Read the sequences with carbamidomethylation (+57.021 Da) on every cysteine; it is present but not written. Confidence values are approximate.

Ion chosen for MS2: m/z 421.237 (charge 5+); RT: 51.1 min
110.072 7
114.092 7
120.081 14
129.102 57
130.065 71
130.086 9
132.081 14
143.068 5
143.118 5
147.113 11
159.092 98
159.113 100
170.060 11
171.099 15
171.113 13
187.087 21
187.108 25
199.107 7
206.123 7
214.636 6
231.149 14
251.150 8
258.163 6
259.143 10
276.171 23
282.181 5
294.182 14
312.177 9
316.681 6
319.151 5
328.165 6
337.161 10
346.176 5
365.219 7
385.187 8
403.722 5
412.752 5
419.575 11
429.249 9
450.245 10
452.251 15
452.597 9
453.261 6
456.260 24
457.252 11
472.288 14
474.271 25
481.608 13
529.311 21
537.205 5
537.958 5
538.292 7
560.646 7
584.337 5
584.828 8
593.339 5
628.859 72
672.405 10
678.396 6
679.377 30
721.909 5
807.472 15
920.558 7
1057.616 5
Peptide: KFPTWSVAQHLKGGLSAFK
Confidence: 99%
PTMs: none
Cleavages seen: 14 of 18
Species: Homo sapiens
Measured neutral mass: 2101.149 Da
Annotation: 159.11 int. SV-28, 159.09 immonium W, 628.86 y12(2+), 129.10 y1-18, 679.38 y7, 474.27 b4, 187.11 int. SV, 456.26 b4-18, 276.17 b2, 529.31 y10(2+), 452.25 y4, 807.47 y8, 120.08 immonium F, 294.18 y2, 171.11 int. VA, 481.61 y14(3+), 147.11 y1, 419.58 y12(3+), 337.16 int. AQH, 450.25 b8-18(2+), 259.14 b2-17, 130.09 y1-17, 452.60 y13(3+), 584.83 y11-17(2+), 385.19 int. PTW, 251.15 int. HL, 920.56 y9, 365.22 y3, 199.11 int. PT, 110.07 immonium H, 678.40 y13(2+), 328.17 int. FPT-18, 258.16 b2-18, 593.34 y11(2+), 346.18 int. FPT, 721.91 y14(2+), 1057.62 y10, 143.12 int. VA-28, 584.34 y11-18(2+)

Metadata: The sample comes from Homo sapiens. The proteins were cleaved with trypsin. Acquired with HCD fragmentation.